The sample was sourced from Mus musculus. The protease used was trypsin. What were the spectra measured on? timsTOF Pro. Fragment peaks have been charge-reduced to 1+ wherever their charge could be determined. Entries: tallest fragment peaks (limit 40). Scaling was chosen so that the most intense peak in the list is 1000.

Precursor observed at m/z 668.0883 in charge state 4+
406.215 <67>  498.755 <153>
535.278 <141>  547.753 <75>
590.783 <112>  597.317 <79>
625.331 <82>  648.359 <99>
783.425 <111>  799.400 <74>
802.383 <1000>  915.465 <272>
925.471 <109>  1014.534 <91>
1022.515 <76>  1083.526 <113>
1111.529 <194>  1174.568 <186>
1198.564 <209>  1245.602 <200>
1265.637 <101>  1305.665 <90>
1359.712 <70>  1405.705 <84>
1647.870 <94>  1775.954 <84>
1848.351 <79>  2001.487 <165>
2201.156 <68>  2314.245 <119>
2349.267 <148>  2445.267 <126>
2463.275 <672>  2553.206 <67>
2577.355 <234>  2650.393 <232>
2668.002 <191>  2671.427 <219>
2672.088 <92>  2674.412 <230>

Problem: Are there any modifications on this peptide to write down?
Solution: Yes. Mods: carbamidomethylation on C14.

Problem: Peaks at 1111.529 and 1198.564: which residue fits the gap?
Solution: The gap amounts to 87.035; the matching residue is serine (S) at residue mass 87.032.

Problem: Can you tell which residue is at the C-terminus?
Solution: Arginine, symbol R.

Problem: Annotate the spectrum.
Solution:
b6(2+)	406.215
b8(2+)	498.755
b4	535.278
b9-NH3(2+)	547.753
b10-H2O(2+)	590.783
b5	648.359
y6	802.383
y7	915.465
b7	925.471
y8	1014.534
b9	1111.529
y9	1174.568
b10	1198.564
y10	1245.602

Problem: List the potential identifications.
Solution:
1) FHIHLYNADSLIAC[Carbamidomethyl]VLPYHETR (99%)

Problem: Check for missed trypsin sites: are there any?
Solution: No site was missed.